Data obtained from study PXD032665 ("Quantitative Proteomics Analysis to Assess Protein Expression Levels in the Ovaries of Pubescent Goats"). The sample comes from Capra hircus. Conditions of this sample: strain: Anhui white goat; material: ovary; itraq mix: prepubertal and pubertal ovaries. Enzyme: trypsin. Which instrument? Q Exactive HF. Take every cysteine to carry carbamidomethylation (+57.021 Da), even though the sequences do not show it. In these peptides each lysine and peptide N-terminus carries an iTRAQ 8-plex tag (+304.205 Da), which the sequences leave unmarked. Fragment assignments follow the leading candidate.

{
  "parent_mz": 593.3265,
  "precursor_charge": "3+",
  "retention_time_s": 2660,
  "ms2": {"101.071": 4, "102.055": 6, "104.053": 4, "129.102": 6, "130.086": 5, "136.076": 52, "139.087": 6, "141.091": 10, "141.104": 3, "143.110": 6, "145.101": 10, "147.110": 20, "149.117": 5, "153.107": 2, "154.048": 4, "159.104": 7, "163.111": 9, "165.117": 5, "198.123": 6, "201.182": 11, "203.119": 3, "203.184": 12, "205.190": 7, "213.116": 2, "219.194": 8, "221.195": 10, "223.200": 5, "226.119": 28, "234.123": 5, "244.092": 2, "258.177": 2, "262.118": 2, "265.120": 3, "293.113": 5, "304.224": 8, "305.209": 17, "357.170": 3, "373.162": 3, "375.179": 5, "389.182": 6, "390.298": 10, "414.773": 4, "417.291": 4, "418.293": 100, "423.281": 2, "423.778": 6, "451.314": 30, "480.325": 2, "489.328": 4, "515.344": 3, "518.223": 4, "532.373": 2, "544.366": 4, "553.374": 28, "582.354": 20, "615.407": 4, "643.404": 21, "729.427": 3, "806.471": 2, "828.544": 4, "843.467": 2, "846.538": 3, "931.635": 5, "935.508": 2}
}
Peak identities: 101.071: imm. Q, 102.055: imm. E, 104.053: imm. M, 136.076: imm. Y, 198.123: int(PQ-CO), 226.119: int(PQ), 234.123: int(NF-CO), 244.092: int(EN), 262.118: int(NF), 293.113: int(YE), 305.209: tag ion, 389.182: int(PQY), 390.298: a(1)+, 418.293: b(1)+, 451.314: y(1)+, 515.344: b(2)+, 518.223: int(PQYE), 582.354: y(2)+, 615.407: a(3)+, 643.404: b(3)+, 729.427: y(3)+, 806.471: b(4)+, 843.467: y(4)+, 935.508: b(5)+
Suggested sequence: LPQYENFMK
Confidence in the match: 99%
Other possibilities: -
Modified residues: only the fixed ones; Formula: C68[13C]14H128N18[15N]2O21S; Calculated monoisotopic mass: 1776.9694 Da; Error: -6.6 ppm; Share of listed intensity explained: 58%; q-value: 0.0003; Order not shown by the fragments: none